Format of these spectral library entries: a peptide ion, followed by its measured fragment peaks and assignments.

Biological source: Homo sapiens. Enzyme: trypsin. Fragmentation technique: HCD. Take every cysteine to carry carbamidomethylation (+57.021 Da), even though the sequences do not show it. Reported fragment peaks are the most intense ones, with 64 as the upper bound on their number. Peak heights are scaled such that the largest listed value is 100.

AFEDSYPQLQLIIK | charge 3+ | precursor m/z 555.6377
-----
110.072: 7
115.088: 18
120.082: 100 imm F
129.103: 29 y1-18
130.087: 26 y1-17
136.077: 65 imm Y
143.119: 6
147.114: 28 y1
157.134: 21
175.120: 5
185.130: 9
185.166: 16
191.119: 72 a2
197.130: 6
199.109: 7
199.182: 14 LI-28 internal
201.125: 5
213.162: 11
218.151: 18
219.114: 24 b2
223.109: 7
226.120: 47 PQ internal
227.068: 10 ED-18 internal
227.104: 15
227.177: 10 LI internal
242.151: 21 QL internal
245.077: 6 ED internal
260.198: 25 y2
268.168: 20
277.119: 15 FE internal
287.104: 6
296.090: 8
301.190: 6
309.162: 6
314.100: 15 EDS-18 internal
326.245: 11
332.111: 8 EDS internal
337.158: 6
339.205: 9 PQL internal
339.241: 4
348.121: 7
353.184: 10
355.236: 32 LQL internal
373.284: 9 y3
392.149: 15 FED internal
431.160: 9
463.188: 6 b4
466.269: 8
467.266: 11 PQLQ internal
468.320: 15 LQLI internal
476.817: 8 y8(2+)
481.253: 6
486.368: 14 y4
580.347: 16 PQLQL internal
597.407: 10 y5-17
614.429: 14 y5
676.404: 7
693.433: 14 PQLQLI internal
713.281: 7 b6
727.512: 45 y6
838.550: 10 y7-17
855.569: 7 y7
917.582: 8
952.625: 31 y8
-----
Confidence: very high

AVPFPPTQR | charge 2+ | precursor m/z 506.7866
-----
116.622: 2
120.082: 3 imm F
129.104: 3
133.073: 2
140.071: 3
141.103: 3
143.119: 12 a2
169.098: 4
175.120: 3 y1
185.094: 5
187.603: 2
188.418: 2
199.459: 2
201.086: 2
203.104: 2
217.135: 51 PF-28 internal
222.135: 2
225.689: 2
245.131: 18 PF internal
282.182: 3
299.671: 75 y5(2+)
392.740: 21
406.721: 4
421.733: 4 y7(2+)
422.234: 4 y7(2+) M+1
450.313: 2
464.959: 35
465.955: 6
497.740: 5
501.280: 18 y4
503.294: 16
581.305: 3 y5-17
598.335: 100 y5
600.336: 9
616.378: 22
623.375: 3
663.674: 3
687.420: 17
745.406: 4 y6
784.468: 19
842.453: 21 y7
-----
Confidence: very high

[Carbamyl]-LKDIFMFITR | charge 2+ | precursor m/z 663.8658
-----
94.399: 5
101.071: 5
102.055: 12
104.053: 13 imm M
110.072: 35
120.081: 100 imm F
127.087: 56
129.102: 52 a1
130.086: 7
136.076: 46
144.081: 25
169.132: 9
171.985: 7
175.118: 41 y1
181.097: 20
183.149: 10
199.180: 10
201.124: 9
207.112: 7
215.234: 6
219.114: 6
227.175: 13
228.133: 8
233.165: 8
240.170: 7
242.186: 6
253.094: 7
268.165: 33 b2-17
276.167: 12 y2
285.191: 24 b2
292.130: 22
297.250: 7
301.928: 6
329.192: 10
357.214: 8 KDI internal
368.170: 6
383.193: 39 b3-17
389.252: 11 y3
400.215: 28 b3
428.223: 6
437.213: 8
445.249: 11
526.801: 6
536.319: 22 y4
556.284: 7
573.309: 13
613.326: 6
667.359: 40 y5
690.385: 9
707.914: 7
814.427: 77 y6
913.199: 7
927.516: 37 y7
1042.341: 7
1042.537: 100 y8
-----
Confidence: very high

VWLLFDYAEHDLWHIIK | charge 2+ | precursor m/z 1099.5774
-----
110.072: 11 imm H
120.082: 4 imm F
123.081: 10
127.087: 7
129.103: 6 y1-18
136.076: 8 imm Y
147.114: 5 y1
159.092: 10 imm W
160.326: 6
164.432: 6
169.085: 9
176.662: 6
209.155: 7
212.419: 6
213.158: 7
230.854: 6
240.200: 7
251.150: 8 HI internal
258.161: 13 a2
268.265: 14
282.182: 7
286.155: 100 b2
313.026: 11
331.128: 56
387.193: 66
399.238: 76 b3
510.340: 17 y4
638.913: 9
696.426: 17 y5
771.368: 11
900.461: 12 y14(2+)
913.441: 34 b14(2+)
970.498: 13
1002.483: 13
1090.564: 12 prec-18(2+)
1161.069: 12
1261.660: 17 y10
1539.777: 18 y12
1686.836: 16 y13
1687.841: 30 y13 M+1
1688.810: 16 b13
1913.847: 12
2241.442: 16
-----
Confidence: very high